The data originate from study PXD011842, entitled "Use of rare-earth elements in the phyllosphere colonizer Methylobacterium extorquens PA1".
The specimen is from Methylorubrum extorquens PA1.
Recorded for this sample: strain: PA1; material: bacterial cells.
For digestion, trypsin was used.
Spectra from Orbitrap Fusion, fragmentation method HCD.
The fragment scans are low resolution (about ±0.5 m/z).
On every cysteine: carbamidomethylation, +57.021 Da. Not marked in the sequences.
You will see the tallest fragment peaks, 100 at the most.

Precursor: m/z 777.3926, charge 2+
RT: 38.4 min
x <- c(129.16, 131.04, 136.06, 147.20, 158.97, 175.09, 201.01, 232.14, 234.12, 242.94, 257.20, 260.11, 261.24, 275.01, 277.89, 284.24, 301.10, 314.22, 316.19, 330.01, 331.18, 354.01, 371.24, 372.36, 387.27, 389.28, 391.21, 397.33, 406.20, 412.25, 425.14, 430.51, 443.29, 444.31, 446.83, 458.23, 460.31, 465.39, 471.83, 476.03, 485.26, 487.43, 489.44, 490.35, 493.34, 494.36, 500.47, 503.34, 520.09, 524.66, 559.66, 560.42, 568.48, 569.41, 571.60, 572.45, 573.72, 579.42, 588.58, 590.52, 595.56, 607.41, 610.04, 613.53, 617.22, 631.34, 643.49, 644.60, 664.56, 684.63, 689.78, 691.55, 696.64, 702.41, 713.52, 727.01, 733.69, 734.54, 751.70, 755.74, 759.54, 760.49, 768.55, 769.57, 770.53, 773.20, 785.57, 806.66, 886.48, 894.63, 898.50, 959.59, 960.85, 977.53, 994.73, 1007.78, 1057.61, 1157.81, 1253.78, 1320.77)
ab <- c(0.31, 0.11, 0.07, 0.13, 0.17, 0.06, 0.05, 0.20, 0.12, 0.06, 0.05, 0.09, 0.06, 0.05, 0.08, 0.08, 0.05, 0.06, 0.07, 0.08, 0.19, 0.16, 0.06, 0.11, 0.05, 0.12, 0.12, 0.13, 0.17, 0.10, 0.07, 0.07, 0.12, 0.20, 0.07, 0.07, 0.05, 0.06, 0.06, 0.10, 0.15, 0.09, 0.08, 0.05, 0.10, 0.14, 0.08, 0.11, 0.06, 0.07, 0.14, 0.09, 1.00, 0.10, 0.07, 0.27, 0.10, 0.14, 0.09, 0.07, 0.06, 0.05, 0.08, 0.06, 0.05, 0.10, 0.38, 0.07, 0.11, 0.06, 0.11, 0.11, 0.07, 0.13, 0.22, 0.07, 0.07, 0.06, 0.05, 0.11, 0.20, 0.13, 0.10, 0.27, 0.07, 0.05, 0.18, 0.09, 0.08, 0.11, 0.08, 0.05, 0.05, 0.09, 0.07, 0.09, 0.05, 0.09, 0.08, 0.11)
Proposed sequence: TAQGPKWPQYYSK
Confidence: firm, 99%
Lower-ranked matches: none close
Formula: C73H104N18O20
Calculated monoisotopic mass: 1552.7674 Da
Error: +2.1 ppm
Share of listed intensity explained: 20%
Neutral mass: 1552.771 Da
Assigned peaks: 147.20 is y1 | 234.12 is y2 | 397.33 is y3 | 785.57 is y6 | 1253.78 is y10 | 691.55 is y11^2 | 727.01 is y12^2 | 301.10 is b3 | 769.57 is b7 | 994.73 is b9 | 1157.81 is b10 | 1320.77 is b11 | 129.16 is y1-H2O | 284.24 is b3-NH3 | 977.53 is b9-NH3 | 136.06 is Y immonium | 158.97 is W immonium | 770.53 is b7 13C